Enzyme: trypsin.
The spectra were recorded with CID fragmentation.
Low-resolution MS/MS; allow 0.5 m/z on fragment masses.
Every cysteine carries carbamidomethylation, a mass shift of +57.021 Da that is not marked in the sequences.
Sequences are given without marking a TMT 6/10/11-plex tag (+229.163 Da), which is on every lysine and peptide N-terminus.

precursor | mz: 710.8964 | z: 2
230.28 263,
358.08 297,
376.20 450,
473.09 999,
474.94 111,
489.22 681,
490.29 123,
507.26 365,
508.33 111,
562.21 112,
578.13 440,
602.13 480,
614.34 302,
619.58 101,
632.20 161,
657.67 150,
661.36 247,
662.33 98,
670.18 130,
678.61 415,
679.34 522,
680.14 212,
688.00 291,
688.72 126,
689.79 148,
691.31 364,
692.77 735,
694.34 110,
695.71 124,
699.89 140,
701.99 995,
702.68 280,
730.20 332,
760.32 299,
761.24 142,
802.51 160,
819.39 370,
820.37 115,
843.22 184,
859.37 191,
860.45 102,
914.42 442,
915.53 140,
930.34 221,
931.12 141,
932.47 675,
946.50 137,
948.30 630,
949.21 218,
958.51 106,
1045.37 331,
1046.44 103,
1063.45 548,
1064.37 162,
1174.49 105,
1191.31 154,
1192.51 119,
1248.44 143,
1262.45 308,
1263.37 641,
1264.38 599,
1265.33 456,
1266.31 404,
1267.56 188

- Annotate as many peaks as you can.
  376.20 [y1 +K]; 507.26 [y2 +M]; 578.13 [y3 +A]; 691.31 [y4 +L]; 819.39 [y5 +Q]; 948.30 [y6 +E]; 474.94 [y6(2+)]; 1063.45 [y7 +D]; 358.08 [b1 +Q]; 473.09 [b2 +D]; 602.13 [b3 +E]; 730.20 [b4 +Q]; 843.22 [b5 +L]; 914.42 [b6 +A]; 1045.37 [b7 +M]; 489.22 [y2-H2O]; 701.99 [parent-H2O(2+)]; 490.29 [y2-H2O isotope]; 508.33 [y2 isotope]; 820.37 [y5 isotope]; 915.53 [b6 isotope]; 949.21 [y6 isotope]; 1064.37 [y7 isotope]

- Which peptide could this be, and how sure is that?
  QDEQLAMK - very high

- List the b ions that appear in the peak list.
  b1, b2, b3, b4, b5, b6 and b7.